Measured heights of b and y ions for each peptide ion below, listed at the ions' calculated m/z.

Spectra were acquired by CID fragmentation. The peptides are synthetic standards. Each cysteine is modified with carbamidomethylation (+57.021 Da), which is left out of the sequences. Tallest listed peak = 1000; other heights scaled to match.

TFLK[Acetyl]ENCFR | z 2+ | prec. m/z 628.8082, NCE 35
249.123(240) <b2>;322.187(110) <y2>;362.207(110) <b3>;
363.155(20) <y5++>;448.208(60) <y6++>;468.218(10) <b7++>;
482.218(140) <y3>;504.750(1000) <y7++>;532.313(270) <b4>;
541.752(10) <b8++>;578.284(90) <y8++>;596.261(330) <y4>;
661.356(100) <b5>;725.304(670) <y5>;775.398(50) <b6>;
895.409(540) <y6>;935.429(60) <b7>;1008.493(440) <y7>;
1082.498(50) <b8>

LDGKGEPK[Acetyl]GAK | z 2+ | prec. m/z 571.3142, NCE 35
275.171(30) <y3>;414.235(30) <b4>;428.748(40) <y8++>;
457.259(1000) <y9++>;471.256(20) <b5>;498.261(10) <b10++>;
514.772(150) <y10++>;542.330(260) <y5>;600.299(100) <b6>;
671.372(30) <y6>;728.394(460) <y7>;856.489(10) <y8>;
867.457(30) <b8>;913.510(30) <y9>;995.516(30) <b10>

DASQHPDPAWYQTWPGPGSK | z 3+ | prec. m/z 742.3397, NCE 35
376.154(20) <b7++>;388.219(60) <y4>;402.162(10) <b4>;
415.214(20) <y8++>;424.680(20) <b8++>;445.241(70) <y5>;
460.199(50) <b9++>;479.243(50) <y9++>;539.221(40) <b5>;
542.293(1000) <y6>;553.239(230) <b10++>;560.775(130) <y10++>;
634.770(190) <b11++>;636.274(30) <b6>;653.814(120) <y11++>;
689.333(60) <y12++>;698.799(410) <b12++>;728.373(480) <y7>;
749.323(40) <b13++>;751.301(50) <b7>;795.373(30) <y14++>;
829.420(350) <y8>;842.363(690) <b14++>;843.899(150) <y15++>;
890.889(180) <b15++>;919.390(230) <b9>;957.479(190) <y9>;
967.926(50) <b17++>;976.458(20) <y17++>;996.437(10) <b18++>;
1039.953(50) <b19++>;1105.470(210) <b10>;1120.542(50) <y10>;
1268.533(80) <b11>;1396.592(10) <b12>

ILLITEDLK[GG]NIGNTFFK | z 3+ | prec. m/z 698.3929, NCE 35
227.175(120) <b2>;294.181(10) <y2>;340.259(110) <b3>;
441.250(20) <y3>;453.344(50) <b4>;470.748(20) <y8++>;
542.297(20) <y4>;554.391(20) <b5>;577.345(10) <b9++>;
591.817(30) <y9++>;634.366(40) <b10++>;648.359(20) <y10++>;
656.340(30) <y5>;683.434(20) <b6>;705.872(20) <y11++>;
713.362(260) <y6>;770.394(70) <y12++>;798.461(30) <b7>;
820.918(350) <y13++>;826.446(40) <y7>;877.460(250) <y14++>;
911.545(20) <b8>;934.002(1000) <y15++>;940.489(70) <y8>;
990.544(100) <y16++>;1153.683(10) <b9>